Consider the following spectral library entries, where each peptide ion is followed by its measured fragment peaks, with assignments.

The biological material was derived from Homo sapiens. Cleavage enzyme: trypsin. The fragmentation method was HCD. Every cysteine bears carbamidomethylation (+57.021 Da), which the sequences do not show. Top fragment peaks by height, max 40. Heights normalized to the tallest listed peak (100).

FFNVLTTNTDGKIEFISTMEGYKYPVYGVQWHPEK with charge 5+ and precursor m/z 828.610
110.071  6 (immonium H); 120.081  100 (immonium F); 129.102  15 (y1-H2O+); 136.075  21 (immonium Y); 186.123  34 (int(GK))
214.118  19 (int(NV)); 215.138  6 (int(LT)); 262.118  9 (int(FN)); 267.148  63 (a2+); 295.143  25 (b2+)
327.201  6 (int(NVL)); 361.186  7 (int(FNV)); 373.207  26 (y3+); 409.186  32 (b3+); 480.259  10 (a4+)
508.254  14 (b4+); 510.264  7 (y4+); 572.280  6 (y9++); 696.343  9 (y5+); 824.400  14 (y6+)
880.925  9; 881.178  6; 908.948  8; 909.191  10; 925.961  6 (y15++)
926.461  10 (y15++ iso1); 980.491  13 (y8+); 990.480  10 (y16++); 1055.998  6 (y17++); 1106.525  11 (y18++)
1107.049  6; 1107.528  13; 1143.557  16 (y9+); 1150.046  13 (y19++); 1173.570  6 (b21++)
1173.890  16; 1206.600  5 (y20++); 1211.248  5 (y31+++); 1211.586  15 (y31+++ iso1); 1339.678  15 (y11+)
Estimated probability: 99%

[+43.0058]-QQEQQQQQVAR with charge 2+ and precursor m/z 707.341
240.097  31 (int(QE-H2O)); 241.080  13; 246.155  100 (y2+); 255.211  20; 257.124  20 (int(QQ))
258.108  27 (int(QE)); 266.076  14; 283.103  34 (b2-NH3+); 283.206  21; 300.129  30 (b2+)
345.224  58 (y3+); 367.123  14; 368.156  23 (int(QEQ-H2O)); 369.139  16; 386.165  24 (int(QEQ))
395.119  17; 412.146  28 (b3-NH3+); 429.171  20 (b3+); 473.282  54 (y4+); 496.213  12
497.199  14; 514.224  13 (int(QEQQ)); 601.340  67 (y5+); 612.806  51 (y10-H2O++); 675.342  20
676.835  50; 677.854  16; 712.371  15 (y6-NH3+); 729.399  87 (y6+); 840.432  22 (y7-NH3+)
857.456  93 (y7+); 968.491  24 (y8-NH3+); 985.514  85 (y8+); 1097.533  14 (y9-NH3+); 1114.556  69 (y9+)
1130.517  45; 1225.586  15 (y10-NH3+); 1242.617  39 (y10+); 1243.609  41; 1320.579  18
Estimated probability: 99%